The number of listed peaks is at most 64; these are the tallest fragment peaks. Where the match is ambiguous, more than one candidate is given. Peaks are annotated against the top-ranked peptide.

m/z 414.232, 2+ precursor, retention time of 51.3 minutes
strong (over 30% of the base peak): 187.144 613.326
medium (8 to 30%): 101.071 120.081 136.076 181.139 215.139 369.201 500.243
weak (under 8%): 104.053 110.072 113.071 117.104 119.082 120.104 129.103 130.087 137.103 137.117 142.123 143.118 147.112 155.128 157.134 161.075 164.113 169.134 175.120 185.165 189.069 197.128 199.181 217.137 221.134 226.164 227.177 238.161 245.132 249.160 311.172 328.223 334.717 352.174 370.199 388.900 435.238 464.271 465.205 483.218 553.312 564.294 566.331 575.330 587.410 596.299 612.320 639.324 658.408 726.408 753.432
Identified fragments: y1 (181.139), y2 (238.161), y3 (369.201), y4 (500.243), y5 (613.326), y6 (726.408), b2 (215.139), b3 (328.223), y1-NH3 (164.113), y2-NH3 (221.134), y3-NH3 (352.174), y4-NH3 (483.218), y5-NH3 (596.299), b2-H2O (197.128), a2 (187.144), int MG-CO (161.075), int MG (189.069), int IL-CO (199.181), int LM-CO (217.137), int IL (227.177), int LM (245.132), immonium M (104.053)
Hits:
#1 TILMMGR(+6.02) - 99%
Modified residues: a heavy SILAC label on R7
Formula: C28[13C]6H64N10O9S2
Theoretical neutral mass: 826.4500 Da
Neutral mass: 826.449 Da
Residues the ladder does not order: none

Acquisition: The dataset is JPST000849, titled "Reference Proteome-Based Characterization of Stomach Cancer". The sample comes from Homo sapiens. Quantitative proteomic characterization of stomach (gastric) cancer cell lines using a SILAC-labelled reference proteome as an internal standard. Several gastric cancer cell lines (SNU-1, SNU-5, SNU-16, MKN-45, MKN-74) were analysed with replicates and peptide fractionation. Sample conditions: strain: SNU-1; material: cells; health: stomach cancer; fraction: fraction 7. For digestion, trypsin was used. The spectra come from Q Exactive, and fragmentation was by HCD.